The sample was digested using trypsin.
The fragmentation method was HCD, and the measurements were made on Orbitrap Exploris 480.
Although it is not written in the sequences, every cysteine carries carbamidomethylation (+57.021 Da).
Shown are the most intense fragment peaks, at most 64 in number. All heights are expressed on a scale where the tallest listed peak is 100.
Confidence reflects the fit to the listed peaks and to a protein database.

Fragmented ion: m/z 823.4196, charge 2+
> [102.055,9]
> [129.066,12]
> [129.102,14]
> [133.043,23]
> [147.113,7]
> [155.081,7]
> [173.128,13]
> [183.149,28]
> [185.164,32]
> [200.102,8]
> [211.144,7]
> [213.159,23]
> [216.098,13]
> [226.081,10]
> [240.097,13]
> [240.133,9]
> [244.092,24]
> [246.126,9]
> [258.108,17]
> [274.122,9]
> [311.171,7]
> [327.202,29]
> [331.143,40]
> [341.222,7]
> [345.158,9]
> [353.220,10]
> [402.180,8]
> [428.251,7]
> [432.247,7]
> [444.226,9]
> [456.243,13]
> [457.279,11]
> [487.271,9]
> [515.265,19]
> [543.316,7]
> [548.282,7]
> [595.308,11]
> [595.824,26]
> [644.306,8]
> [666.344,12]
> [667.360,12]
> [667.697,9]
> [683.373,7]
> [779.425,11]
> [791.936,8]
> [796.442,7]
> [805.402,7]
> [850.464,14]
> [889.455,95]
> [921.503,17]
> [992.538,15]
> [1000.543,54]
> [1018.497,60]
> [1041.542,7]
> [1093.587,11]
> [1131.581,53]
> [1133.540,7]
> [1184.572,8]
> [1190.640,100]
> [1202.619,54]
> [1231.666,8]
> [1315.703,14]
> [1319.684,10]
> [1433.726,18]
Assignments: 548.282 is y5, 889.455 is y8 +PMI, 1018.497 is y9 +E, 1131.581 is y10 +I, 1202.619 is y11 +A, 1315.703 is y12 +I, 331.143 is b3 +GLC, 444.226 is b4 +I, 515.265 is b5 +A, 487.271 is a5, 345.158 is internal CIA, 102.055 is immonium E, 133.043 is immonium C(cam)
Leading candidate: GLCIAIEPMITQGSR
Certainty: 90%
Competing matches: -
Modifications: only the fixed ones
Calculated monoisotopic mass: 1644.8327 Da
Precursor error: -4.9 ppm
Matched intensity: 35%
Cleavages seen: 6 of 14
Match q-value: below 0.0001
Protein: Methionine aminopeptidase (map, A0A414L0N4)
Protein positions: 200-214
Neutral mass: 1644.825 Da
Order not fixed by the main ion series: G1-C3, P8-I10, T11-R15